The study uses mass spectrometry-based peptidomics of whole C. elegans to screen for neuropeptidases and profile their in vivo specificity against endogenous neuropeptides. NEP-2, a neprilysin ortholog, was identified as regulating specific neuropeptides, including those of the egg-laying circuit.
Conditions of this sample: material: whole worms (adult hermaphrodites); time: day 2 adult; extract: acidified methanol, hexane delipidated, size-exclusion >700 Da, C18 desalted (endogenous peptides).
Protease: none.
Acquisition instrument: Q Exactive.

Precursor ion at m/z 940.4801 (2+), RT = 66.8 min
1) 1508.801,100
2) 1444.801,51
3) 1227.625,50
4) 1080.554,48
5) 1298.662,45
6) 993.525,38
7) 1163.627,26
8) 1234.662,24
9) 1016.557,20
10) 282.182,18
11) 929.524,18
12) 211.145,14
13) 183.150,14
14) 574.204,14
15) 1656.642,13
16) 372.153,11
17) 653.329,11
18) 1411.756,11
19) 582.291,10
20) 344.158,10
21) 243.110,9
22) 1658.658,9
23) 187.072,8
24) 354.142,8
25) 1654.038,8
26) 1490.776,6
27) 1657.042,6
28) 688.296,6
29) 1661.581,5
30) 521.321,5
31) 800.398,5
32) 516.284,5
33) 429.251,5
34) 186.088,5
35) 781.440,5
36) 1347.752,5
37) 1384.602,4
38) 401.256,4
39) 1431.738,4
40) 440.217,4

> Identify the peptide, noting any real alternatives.
GGAGEPLAFSPDM(ox)LSLRF-(amid) (high, 99%)

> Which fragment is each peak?
1508.801 y13; 1444.801 y13-CH4SO; 1227.625 y10; 1080.554 y9; 1298.662 y11; 993.525 y8; 1163.627 y10-CH4SO; 1234.662 y11-CH4SO; 1016.557 y9-CH4SO; 282.182 internal-PLA; 929.524 y8-CH4SO; 211.145 internal-PL; 183.150 internal-PL-CO; 372.153 b5; 653.329 b8; 1411.756 y12; 582.291 b7; 344.158 a5; 243.110 b4; 187.072 internal-GE; 354.142 b5-H2O; 521.321 y4; 800.398 b9; 516.284 internal-PLAFS; 429.251 internal-PLAF; 186.088 b3; 781.440 y6; 1347.752 y12-CH4SO